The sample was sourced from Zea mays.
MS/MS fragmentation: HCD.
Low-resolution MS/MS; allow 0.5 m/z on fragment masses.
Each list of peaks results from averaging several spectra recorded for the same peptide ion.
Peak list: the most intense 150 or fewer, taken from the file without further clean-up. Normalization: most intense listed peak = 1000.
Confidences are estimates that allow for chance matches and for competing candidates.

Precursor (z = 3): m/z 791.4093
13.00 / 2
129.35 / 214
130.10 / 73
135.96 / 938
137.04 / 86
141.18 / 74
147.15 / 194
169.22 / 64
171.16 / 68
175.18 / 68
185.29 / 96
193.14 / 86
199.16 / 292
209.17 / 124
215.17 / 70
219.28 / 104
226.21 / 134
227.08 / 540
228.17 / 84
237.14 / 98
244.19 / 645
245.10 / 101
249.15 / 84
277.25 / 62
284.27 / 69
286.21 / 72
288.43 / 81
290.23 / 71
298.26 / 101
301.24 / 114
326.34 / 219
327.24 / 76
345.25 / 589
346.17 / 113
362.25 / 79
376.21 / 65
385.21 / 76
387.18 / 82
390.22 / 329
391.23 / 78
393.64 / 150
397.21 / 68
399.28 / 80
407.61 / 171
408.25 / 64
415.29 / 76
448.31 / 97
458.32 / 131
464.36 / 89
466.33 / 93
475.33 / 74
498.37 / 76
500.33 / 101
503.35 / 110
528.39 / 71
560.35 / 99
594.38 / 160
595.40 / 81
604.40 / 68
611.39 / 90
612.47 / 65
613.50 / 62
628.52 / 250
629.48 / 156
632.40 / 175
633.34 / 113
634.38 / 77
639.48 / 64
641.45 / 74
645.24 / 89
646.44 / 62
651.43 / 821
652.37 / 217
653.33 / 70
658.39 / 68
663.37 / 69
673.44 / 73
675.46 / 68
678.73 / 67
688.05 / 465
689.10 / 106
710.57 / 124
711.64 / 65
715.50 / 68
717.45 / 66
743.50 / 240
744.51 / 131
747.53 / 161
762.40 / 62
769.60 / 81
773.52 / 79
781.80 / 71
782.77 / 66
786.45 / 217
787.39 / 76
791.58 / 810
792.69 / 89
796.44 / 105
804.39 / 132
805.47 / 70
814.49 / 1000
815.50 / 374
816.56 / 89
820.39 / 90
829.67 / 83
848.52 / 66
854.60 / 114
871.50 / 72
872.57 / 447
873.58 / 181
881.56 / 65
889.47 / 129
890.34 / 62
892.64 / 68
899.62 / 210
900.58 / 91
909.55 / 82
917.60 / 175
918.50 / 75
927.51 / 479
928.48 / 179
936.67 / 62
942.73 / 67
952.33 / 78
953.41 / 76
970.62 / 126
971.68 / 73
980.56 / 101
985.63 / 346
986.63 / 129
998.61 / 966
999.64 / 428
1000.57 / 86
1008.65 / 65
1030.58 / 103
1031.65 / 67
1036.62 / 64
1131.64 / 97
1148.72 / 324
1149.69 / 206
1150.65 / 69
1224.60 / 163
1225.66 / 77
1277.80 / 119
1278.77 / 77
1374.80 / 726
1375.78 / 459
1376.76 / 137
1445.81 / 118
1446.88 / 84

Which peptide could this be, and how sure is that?
HVAGTQGYLAPEYLEDGLITPK, probability 0.99

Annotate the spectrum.
immonium Y at 135.96; y1 at 147.15; a2 at 209.17; b2-H2O at 219.28; y2-H2O at 226.21; b2 at 237.14; y2 at 244.19; b3-H2O at 290.23; b7^2 at 326.34; y3 at 345.25; b5-H2O at 448.31; y4 at 458.32; b9^2 at 464.36; b5 at 466.33; b6 at 594.38; b6 M+1 at 595.40; y6 at 628.52; y11^2 at 639.48; b7 at 651.43; b7 M+1 at 652.37; y12^2 at 688.05; y7 at 743.50; y7 M+1 at 744.51; a8 at 786.45; b8-H2O at 796.44; b8 at 814.49; y8 at 872.57; y8 M+1 at 873.58; b9-H2O at 909.55; b9 at 927.51; b9 M+1 at 928.48; a10 at 970.62; b10-H2O at 980.56; y9 at 985.63; y9 M+1 at 986.63; b10 at 998.61; b10 M+1 at 999.64; y10-NH3 at 1131.64; y10 at 1148.72; y10 M+1 at 1149.69; b12 at 1224.60; b12 M+1 at 1225.66; y11 at 1277.80; y11 M+1 at 1278.77; y12 at 1374.80; y12 M+1 at 1375.78; y13 at 1445.81; y13 M+1 at 1446.88

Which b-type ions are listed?
b2, b5, b6, b7, b8, b9, b10 and b12.